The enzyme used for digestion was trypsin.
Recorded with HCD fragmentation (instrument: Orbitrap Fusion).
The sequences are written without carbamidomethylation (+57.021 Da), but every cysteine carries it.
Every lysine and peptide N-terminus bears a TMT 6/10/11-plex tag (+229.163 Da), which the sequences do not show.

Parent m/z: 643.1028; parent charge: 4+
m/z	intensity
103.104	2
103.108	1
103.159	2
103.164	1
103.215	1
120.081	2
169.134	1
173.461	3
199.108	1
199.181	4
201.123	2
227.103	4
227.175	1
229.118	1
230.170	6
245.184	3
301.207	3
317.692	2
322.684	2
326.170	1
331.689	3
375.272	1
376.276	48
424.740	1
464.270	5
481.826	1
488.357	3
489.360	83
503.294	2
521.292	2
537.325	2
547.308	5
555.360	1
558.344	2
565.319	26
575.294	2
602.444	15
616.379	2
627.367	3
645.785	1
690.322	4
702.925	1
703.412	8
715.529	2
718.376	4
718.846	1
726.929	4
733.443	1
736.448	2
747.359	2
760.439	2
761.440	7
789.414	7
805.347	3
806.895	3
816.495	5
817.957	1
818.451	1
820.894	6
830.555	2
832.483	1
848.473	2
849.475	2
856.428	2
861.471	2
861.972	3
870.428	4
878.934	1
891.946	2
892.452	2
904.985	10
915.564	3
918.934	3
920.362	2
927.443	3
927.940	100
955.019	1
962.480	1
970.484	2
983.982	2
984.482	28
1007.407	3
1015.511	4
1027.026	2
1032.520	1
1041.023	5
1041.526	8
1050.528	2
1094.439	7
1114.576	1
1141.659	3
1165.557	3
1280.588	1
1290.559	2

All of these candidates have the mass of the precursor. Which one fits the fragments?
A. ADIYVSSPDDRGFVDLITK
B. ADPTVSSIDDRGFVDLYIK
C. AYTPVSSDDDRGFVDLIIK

Option: C; peptide: AYTPVSSDDDRGFVDLIIK.

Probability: 99%
Peak identities: 120.081 (Imm-F), 199.108 (int. TP), 199.181 (int. LI-CO), 201.123 (int. DL-CO), 227.175 (int. LI), 229.118 (int. DL), 230.170 (tag ion), 245.184 (y2^2+), 301.207 (b1), 376.276 (y1), 464.270 (b2), 489.360 (y2), 537.325 (a3), 547.308 (b3-H2O), 565.319 (b3), 602.444 (y3), 702.925 (y10^2+), 715.529 (y4), 718.846 (b11^2+), 733.443 (a5), 747.359 (b12^2+), 760.439 (y11^2+), 761.440 (b5), 817.957 (y12^2+), 818.451 (y12^2+ 13C), 820.894 (b13^2+), 830.555 (y5), 848.473 (b6), 861.471 (y13^2+), 861.972 (y13^2+ 13C), 870.428 (b14^2+), 904.985 (y14^2+), 918.934 (b15-H2O^2+), 927.940 (b15^2+), 984.482 (b16^2+), 1032.520 (b8-H2O), 1041.023 (b17^2+), 1041.526 (b17^2+ 13C), 1050.528 (b8), 1165.557 (b9), 1280.588 (b10)
Looks chimeric with: NTLCAPEVISLINTR (3+), giving 503.294 (y4), 558.344 (b3), 616.379 (y5), 703.412 (y6), 718.376 (b4), 789.414 (b5), 816.495 (y7), 915.564 (y8), 1015.511 (b7), 1114.576 (b8), 1141.659 (y10)